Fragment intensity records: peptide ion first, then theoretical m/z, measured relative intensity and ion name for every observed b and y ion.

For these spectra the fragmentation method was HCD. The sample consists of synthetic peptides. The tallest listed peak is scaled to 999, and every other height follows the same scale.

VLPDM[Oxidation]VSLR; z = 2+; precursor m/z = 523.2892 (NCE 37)
175.119 <166> (y1);
213.160 <166> (b2);
288.203 <55> (y2);
375.235 <264> (y3);
417.213 <999> (y7++);
473.755 <28> (y8++);
474.303 <291> (y4);
621.339 <389> (y5);
736.366 <624> (y6);
833.419 <569> (y7)

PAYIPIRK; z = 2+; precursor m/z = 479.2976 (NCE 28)
147.113 <130> (y1);
169.097 <480> (b2);
332.160 <609> (b3);
395.253 <30> (y6++);
406.245 <20> (b7++);
416.298 <10> (y3);
430.771 <40> (y7++);
445.245 <120> (b4);
513.351 <999> (y4);
626.435 <290> (y5);
789.498 <679> (y6);
811.482 <40> (b7);
860.535 <360> (y7)

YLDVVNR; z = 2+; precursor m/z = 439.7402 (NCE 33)
175.119 <310> (y1);
277.155 <230> (b2);
289.162 <90> (y2);
388.230 <250> (y3);
392.182 <90> (b3);
487.299 <400> (y4);
602.326 <999> (y5);
715.410 <130> (y6)

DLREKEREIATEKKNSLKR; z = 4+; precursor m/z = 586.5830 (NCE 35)
175.119 <567> (y1);
229.118 <54> (b2);
303.214 <81> (y2);
309.190 <54> (y5++);
373.238 <243> (y6++);
385.219 <27> (b3);
416.298 <81> (y3);
437.285 <243> (y7++);
464.254 <54> (b7++);
503.330 <351> (y4);
524.978 <27> (y13+++);
528.775 <54> (b8++);
576.320 <351> (b14+++);
585.317 <54> (b9++);
614.334 <135> (b15+++);
617.373 <999> (y5);
620.836 <54> (b10++);
642.357 <27> (b5);
653.704 <27> (y16+++);
671.360 <81> (b11++);
723.738 <81> (b18+++);
735.881 <459> (b12++);
743.433 <81> (y18+++);
745.468 <189> (y6);
771.400 <54> (b6);
799.928 <540> (b13++)

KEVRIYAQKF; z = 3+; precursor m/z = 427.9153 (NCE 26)
166.086 <120> (y1);
294.181 <30> (y2);
422.240 <999> (y3);
430.753 <40> (b7++);
494.782 <50> (b8++);
512.801 <80> (y8++);
558.830 <60> (b9++);
577.322 <210> (y9++);
988.557 <30> (b8)

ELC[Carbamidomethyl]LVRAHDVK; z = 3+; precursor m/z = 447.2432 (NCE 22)
147.113 <90> (y1);
243.134 <50> (b2);
246.181 <609> (y2);
361.208 <30> (y3);
363.206 <190> (y6++);
412.741 <360> (y7++);
469.283 <659> (y8++);
547.774 <170> (b9++);
549.298 <999> (y9++);
569.304 <30> (y5);
597.308 <90> (b10++);
605.840 <70> (y10++)

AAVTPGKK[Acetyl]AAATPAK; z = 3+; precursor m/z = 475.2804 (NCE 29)
143.081 <150> (b2);
147.113 <150> (y1);
218.150 <20> (y2);
242.150 <200> (b3);
313.187 <100> (b7++);
315.203 <190> (y3);
343.198 <70> (b4);
416.250 <30> (y4);
464.285 <20> (y9++);
469.277 <60> (b10++);
492.795 <80> (y10++);
541.322 <999> (y11++);
558.325 <60> (y6);
591.846 <549> (y12++);
629.362 <100> (y7);
641.380 <190> (y13++);
676.898 <70> (y14++);
984.584 <20> (y10);
1081.636 <60> (y11)

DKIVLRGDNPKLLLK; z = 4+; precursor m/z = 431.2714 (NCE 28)
147.113 <182> (y1);
244.129 <91> (b2);
260.197 <45> (y2);
356.260 <91> (y6++);
357.213 <45> (b3);
449.261 <45> (b8++);
450.602 <45> (b12+++);
455.957 <182> (y12+++);
486.365 <182> (y4);
488.296 <136> (b13+++);
493.652 <999> (y13+++);
506.283 <136> (b9++);
525.991 <91> (b14+++);
536.350 <45> (y14+++);
618.857 <91> (b11++);
675.399 <91> (b12++);
731.941 <45> (b13++)

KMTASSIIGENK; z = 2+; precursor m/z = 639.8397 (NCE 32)
147.113 <395> (y1);
260.143 <232> (b2);
261.156 <441> (y2);
361.190 <93> (b3);
390.198 <70> (y3);
432.228 <163> (b4);
447.220 <581> (y4);
519.260 <70> (b5);
560.304 <395> (y5);
606.292 <93> (b6);
673.388 <93> (y6);
719.376 <163> (b7);
832.460 <209> (b8);
847.452 <325> (y8);
889.481 <70> (b9);
918.489 <232> (y9);
1018.524 <93> (b10);
1019.537 <999> (y10);
1132.567 <93> (b11);
1150.577 <465> (y11)